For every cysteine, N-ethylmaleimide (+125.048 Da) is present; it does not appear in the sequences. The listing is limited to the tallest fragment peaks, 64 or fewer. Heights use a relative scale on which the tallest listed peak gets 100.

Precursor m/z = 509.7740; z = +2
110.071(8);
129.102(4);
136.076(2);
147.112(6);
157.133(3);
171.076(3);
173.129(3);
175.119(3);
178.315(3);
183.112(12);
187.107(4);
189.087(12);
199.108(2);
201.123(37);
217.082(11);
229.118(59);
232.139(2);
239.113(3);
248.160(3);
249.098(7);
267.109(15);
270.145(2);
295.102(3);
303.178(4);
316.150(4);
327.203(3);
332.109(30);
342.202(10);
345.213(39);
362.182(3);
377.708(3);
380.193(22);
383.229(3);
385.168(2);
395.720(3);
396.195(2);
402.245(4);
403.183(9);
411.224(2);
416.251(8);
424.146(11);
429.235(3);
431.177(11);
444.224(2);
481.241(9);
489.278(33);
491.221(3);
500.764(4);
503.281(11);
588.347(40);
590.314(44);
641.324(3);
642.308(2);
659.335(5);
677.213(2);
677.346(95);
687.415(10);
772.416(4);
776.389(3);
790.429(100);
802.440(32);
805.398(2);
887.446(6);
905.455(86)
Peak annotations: y1-H2O at 129.102, y1 at 147.112, PT internal at 199.108, a2 at 201.123, b2 at 229.118, y2 at 248.160, APT internal at 270.145, DLS internal at 316.150, y3-H2O at 327.203, b3 at 342.202, y3 at 345.213, y8^2 at 395.720, DLSS internal at 403.183, b4-H2O at 411.224, y4 at 416.251, b4 at 429.235, y9-H2O^2 at 444.224, p-H2O^2 at 500.764, y5 at 503.281, y6 at 590.314, y7-H2O at 659.335, y7 at 677.346, y8-H2O at 772.416, y8 at 790.429, y9-H2O at 887.446, y9 at 905.455
Sequence: IDLSSSAPTK
Estimated probability: 0.50
Also possible: LDLSSSAPTK (prob. 0.50)
Observed mass: 1017.533 Da
Probable second peptide in the scan: SEDVVSVAGR (2+, m/z 509.76): y1 at 175.119, b2 at 217.082, y2 at 232.139, y3 at 303.178, b3 at 332.109, y4 at 402.245, b4 at 431.177, y5 at 489.278, y6 at 588.347, y7 at 687.415, y8 at 802.440

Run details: Organisms in this study: Yarrowia lipolytica and Rhodotorula toruloides. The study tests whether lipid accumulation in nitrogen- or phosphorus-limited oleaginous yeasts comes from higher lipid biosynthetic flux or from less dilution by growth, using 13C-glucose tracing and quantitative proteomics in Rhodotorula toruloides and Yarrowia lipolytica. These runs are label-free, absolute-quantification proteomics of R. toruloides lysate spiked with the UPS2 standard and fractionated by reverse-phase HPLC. The sample: strain: IFO0880; material: cells; method: label-free data-dependent acquisition, Orbitrap Fusion Lumos. Proteins were cut into peptides with trypsin. Spectra were acquired by HCD fragmentation.